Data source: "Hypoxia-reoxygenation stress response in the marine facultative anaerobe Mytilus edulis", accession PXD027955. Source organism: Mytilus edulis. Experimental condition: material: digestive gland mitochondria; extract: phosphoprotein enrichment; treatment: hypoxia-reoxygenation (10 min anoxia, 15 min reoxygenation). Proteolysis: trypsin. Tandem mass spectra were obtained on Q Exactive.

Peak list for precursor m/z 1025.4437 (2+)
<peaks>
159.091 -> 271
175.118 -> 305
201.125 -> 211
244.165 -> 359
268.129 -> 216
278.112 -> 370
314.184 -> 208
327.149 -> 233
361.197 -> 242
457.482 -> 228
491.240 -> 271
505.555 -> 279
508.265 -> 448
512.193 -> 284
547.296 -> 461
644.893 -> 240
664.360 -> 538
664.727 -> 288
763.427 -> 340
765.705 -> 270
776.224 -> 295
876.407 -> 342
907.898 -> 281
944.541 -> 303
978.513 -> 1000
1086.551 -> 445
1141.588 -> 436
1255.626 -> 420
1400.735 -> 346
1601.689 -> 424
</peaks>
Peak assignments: 175.12 is y1, 361.20 is y2, 508.27 is y3, 664.36 is y5, 763.43 is y6, 978.51 is y8, 1141.59 is y9, 1255.63 is y10, 278.11 is b2, 491.24 is y3-17, 159.09 is imm(W)
Ranked matches:
1. YNTADDDNYSQVGVFWR (high, 90%)
Modifications: none
Bonds covered: 9 of 16
Precursor neutral mass: 2048.873 Da